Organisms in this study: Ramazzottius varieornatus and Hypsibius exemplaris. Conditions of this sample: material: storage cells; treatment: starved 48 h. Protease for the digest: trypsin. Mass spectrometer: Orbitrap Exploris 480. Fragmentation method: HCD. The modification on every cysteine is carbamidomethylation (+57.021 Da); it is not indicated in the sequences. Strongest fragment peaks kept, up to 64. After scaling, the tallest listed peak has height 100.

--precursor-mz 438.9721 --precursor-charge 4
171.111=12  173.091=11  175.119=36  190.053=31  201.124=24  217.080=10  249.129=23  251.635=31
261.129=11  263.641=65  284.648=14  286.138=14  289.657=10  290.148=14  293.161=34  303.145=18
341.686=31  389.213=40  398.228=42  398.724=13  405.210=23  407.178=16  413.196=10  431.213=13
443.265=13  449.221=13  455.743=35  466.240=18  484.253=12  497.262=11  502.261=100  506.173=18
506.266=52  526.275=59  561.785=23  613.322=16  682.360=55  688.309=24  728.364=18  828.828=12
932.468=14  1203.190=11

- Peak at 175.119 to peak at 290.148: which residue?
  The two peaks differ by 115.029; this matches aspartate (D), residue mass 115.027.

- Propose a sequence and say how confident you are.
  KHEAFETDLGVHVDR
ID confidence: 99%

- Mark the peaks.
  {"263.641": "y(4)++", "526.275": "y(4)", "682.360": "y(6)", "506.266": "y(9)++", "398.228": "y(7)++", "389.213": "y(3)", "175.119": "y(1)", "455.743": "y(8)++", "341.686": "y(6)++", "561.785": "y(10)-H2O++", "466.240": "b(4)", "286.138": "int DLG", "290.148": "y(2)", "171.111": "int LG", "497.262": "y(9)-H2O++", "217.080": "int TD", "413.196": "b(7)-H2O++"}

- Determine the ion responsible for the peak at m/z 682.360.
  At m/z 682.360 the ion is y(6), which denotes the last 6 residues (GVHVDR), charge 1+.

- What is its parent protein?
  SH3 domain-containing protein (RvY_12154-1, A0A1D1VKI9, Ramazzottius varieornatus), residues 1864 to 1878.